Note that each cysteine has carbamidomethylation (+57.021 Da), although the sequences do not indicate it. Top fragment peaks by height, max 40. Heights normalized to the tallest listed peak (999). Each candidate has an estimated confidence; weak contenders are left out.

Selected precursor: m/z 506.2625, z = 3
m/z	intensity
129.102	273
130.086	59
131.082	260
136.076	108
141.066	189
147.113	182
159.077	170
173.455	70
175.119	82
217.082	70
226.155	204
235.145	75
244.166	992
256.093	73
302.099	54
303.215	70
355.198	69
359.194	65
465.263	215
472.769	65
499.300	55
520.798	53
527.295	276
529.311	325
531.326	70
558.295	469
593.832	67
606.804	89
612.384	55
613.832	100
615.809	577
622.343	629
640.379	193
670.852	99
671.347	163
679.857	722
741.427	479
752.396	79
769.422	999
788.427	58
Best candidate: GTDGEIRQEVERK
Estimated confidence: 0.99
Other contenders: nothing close
Modifications: none | Elemental formula: C61H105N21O24 | Mass error: +1.0 ppm | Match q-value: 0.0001 | Organism: Fusobacterium nucleatum
Explained peaks: 679.857 is y11^2; 622.343 is y10^2; 529.311 is y8^2; 527.295 is int(EIRQ); 129.102 is y1-H2O; 131.082 is a2; 141.066 is b2-H2O; 147.113 is y1; 159.077 is b2; 671.347 is y11-NH3^2; 613.832 is y10-NH3^2; 670.852 is y11-H2O^2; 256.093 is b3-H2O; 303.215 is y2; 531.326 is y4; 593.832 is y9^2; 472.769 is y7^2; 130.086 is y1-NH3; 788.427 is y6; 302.099 is int(DGE); 520.798 is y8-NH3^2

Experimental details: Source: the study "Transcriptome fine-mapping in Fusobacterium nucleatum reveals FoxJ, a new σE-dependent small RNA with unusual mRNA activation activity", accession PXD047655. This sample is of Fusobacterium nucleatum subsp. nucleatum ATCC 23726 origin. Recorded for this sample: strain: ATCC 23726; material: cells; genome: NZ_CP028109.1. The digesting enzyme was trypsin. Instrument: Orbitrap Fusion; fragmentation: HCD.